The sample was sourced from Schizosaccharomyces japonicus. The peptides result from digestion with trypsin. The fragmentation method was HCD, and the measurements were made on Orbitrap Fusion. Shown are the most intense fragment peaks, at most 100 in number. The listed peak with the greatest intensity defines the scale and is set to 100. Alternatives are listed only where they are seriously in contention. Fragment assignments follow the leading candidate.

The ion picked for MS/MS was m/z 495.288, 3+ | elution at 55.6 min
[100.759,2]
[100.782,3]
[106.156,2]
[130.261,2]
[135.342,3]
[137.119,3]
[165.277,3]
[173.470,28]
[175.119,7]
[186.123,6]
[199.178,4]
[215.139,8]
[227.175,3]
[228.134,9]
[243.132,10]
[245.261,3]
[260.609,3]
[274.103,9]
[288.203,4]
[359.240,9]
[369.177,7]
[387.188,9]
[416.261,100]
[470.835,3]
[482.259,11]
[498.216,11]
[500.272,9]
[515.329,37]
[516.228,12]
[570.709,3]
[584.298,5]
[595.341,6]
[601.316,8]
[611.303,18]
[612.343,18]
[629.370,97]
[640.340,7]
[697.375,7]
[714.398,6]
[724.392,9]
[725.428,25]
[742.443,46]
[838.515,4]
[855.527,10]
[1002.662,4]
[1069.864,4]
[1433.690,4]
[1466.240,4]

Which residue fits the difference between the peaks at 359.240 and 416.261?
The separation is 57.021, consistent with glycine (G) at residue mass 57.021.

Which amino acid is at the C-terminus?
R, that is, arginine.

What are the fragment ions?
175.12  y1 +R
288.20  y2 +L
359.24  y3 +A
416.26  y4 +G
515.33  y5 +V
629.37  y6 +N
243.13  b2 +LE
516.23  b5 +SAD
612.34  y6-17
725.43  y7-17
838.52  y8-17
498.22  b5-18
611.30  b6-18
724.39  b7-18
215.14  a2
199.18  internal LL-28
227.18  internal LL
228.13  internal LN
274.10  internal SAD
387.19  internal SADL

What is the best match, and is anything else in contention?
LESADLLLNVGALR (confident, 99%)